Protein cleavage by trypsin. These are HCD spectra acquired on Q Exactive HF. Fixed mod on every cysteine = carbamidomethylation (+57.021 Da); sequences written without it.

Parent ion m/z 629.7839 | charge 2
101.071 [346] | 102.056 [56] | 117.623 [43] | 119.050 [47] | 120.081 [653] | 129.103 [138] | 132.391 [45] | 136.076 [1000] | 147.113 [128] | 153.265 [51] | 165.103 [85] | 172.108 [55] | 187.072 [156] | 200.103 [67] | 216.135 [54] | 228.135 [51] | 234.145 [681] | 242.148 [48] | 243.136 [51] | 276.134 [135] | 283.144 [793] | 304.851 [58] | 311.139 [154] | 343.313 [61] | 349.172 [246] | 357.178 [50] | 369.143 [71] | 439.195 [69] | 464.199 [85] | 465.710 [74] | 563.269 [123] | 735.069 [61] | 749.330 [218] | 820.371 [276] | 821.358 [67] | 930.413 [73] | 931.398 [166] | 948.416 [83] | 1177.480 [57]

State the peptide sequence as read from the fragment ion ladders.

Precursor m/z 629.7839, charge 2+, neutral mass 1257.553 Da.

For the y series, read from the C-terminus and start from water plus a proton (19.018):
y1 147.113: +128.095 = K
y2 234.145: +87.032 = S
y3 349.172: +115.027 = a gap consistent with D
y4 464.199: +115.027 = D
y5 563.269: +99.070 = V
y(n) 749.330: +186.061 = a gap (could be W, or A + D, or E + G, in either order)
y(n) 820.371: +71.041 = A
Delta (MH+ - last y): 438.19 = an open gap

Take a proton (1.007) as the start and read the b series from the N-terminus:
b2 311.139: +310.132 = a gap (could be F + Y, in either order)
b3 439.195: +128.056 = Q

What the steps support is [310.132]QA[186.061]VD[115.027]SK; they leave the rest open.

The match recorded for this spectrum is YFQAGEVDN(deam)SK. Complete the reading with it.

310.132 Da is YF, whose residues add up to 310.132.
186.061 Da is GE, whose residues add up to 186.064.
115.027 Da is N(deam), whose residues add up to 115.027.
Calculated mass 1257.551 Da; observed 1257.553 Da.

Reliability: confident, 99%
Ions assigned: immonium Q at 101.07, immonium E at 102.06, immonium F at 120.08, y1-H2O at 129.10, immonium Y at 136.08, y1 at 147.11, QA-CO internal at 172.11, GE internal at 187.07, QA internal at 200.10, y2-H2O at 216.14, y2 at 234.15, FQ internal at 276.13, a2 at 283.14, b2 at 311.14, y3 at 349.17, AGEV internal at 357.18, b3 at 439.20, y4 at 464.20, y9-H2O++ at 465.71, y5 at 563.27, y7 at 749.33, y8 at 820.37, y9-H2O at 930.41, y9-NH3 at 931.40